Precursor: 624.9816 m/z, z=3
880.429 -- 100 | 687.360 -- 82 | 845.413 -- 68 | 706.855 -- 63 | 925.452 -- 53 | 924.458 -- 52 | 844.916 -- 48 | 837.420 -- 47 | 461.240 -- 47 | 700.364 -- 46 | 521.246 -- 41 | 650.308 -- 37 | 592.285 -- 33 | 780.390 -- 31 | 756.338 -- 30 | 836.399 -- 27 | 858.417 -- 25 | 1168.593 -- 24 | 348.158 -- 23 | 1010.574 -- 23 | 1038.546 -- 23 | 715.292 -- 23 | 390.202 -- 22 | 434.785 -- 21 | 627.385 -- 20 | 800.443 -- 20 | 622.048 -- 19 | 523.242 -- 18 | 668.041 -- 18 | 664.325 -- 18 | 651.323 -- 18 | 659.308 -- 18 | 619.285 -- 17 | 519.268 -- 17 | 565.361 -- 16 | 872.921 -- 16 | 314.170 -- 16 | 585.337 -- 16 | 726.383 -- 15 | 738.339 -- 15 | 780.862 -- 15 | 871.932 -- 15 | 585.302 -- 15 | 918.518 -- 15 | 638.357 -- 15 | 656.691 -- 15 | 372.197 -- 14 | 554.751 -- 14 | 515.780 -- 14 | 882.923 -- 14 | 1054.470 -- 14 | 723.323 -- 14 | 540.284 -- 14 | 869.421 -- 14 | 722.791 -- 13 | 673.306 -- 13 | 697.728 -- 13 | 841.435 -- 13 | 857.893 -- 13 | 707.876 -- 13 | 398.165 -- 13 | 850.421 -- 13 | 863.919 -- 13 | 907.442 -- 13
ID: IAEFLMMLSHDTLHSK
Certainty: 99%
Also possible: -
Molecular formula: C83H133N21O24S2; Precursor mass error: -2.3 ppm; Bond coverage: 12 of 15; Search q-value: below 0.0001; Order not shown by the fragments: T12-S15
Fragment assignments: b_3 = 314.170, int. AEF = 348.158, int. EFL = 390.202, b_4 = 461.240, y_9++ = 519.268, int. EFLM = 521.246, int. FLMM = 523.242, y_5 = 585.337, y_11++ = 650.308, b_6-H2O = 687.360, y_6 = 700.364, y_12++ = 706.855, y_13++ = 780.390, b_7 = 836.399, y_7 = 837.420, y_14++ = 844.916, y_14++ 13C = 845.413, b_15++ = 863.919, y_15++ = 880.429, y_8-NH3 = 907.442, y_8 = 924.458, y_10 = 1168.593

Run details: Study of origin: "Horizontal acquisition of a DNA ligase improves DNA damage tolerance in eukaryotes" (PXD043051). The sample was prepared from Adineta vaga. The sample was digested using trypsin. Measured on timsTOF Pro.